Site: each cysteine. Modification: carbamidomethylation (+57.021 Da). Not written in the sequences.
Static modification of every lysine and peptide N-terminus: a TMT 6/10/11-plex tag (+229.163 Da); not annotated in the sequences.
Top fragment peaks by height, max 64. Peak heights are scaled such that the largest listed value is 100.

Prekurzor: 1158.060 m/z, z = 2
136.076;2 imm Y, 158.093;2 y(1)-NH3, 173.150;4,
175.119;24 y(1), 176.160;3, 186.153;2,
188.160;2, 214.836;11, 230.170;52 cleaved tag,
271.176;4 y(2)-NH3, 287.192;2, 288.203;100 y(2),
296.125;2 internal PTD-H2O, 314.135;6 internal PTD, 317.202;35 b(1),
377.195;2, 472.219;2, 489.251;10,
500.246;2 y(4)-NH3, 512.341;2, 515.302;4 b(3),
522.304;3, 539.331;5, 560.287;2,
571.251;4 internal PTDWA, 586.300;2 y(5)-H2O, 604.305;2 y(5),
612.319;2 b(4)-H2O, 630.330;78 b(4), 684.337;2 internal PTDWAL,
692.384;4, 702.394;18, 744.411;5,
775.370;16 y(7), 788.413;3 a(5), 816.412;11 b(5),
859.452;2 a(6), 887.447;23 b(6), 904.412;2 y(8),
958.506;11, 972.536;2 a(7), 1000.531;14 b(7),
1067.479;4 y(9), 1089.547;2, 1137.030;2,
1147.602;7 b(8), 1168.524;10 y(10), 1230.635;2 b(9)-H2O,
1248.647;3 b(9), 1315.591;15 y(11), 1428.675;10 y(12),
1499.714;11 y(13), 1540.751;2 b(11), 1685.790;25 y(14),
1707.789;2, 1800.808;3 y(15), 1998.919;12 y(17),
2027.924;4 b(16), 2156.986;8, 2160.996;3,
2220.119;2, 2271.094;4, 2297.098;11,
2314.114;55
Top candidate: SPTDWALFTYEGNSNDIR
Match confidence: 99%
Modifications: only the fixed ones; Calculated monoisotopic mass: 2314.1069 Da; From protein: Drebrin-like protein (DBNL, Q9UJU6); Position in protein: 24-41; Organism: Homo sapiens; Order taken from the database: P2-T3, G12-N13, S14-D16

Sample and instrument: Sample organism: Homo sapiens. Conditions of this sample: material: esophageal biopsy; multiplexed: Barrett's esophagus, paired adjacent normal and non-Barrett's control biopsies. Proteins were subjected to digestion with trypsin. The instrument in this experiment was Q Exactive HF-X. Fragment peaks have been charge-reduced to 1+ wherever their charge could be determined.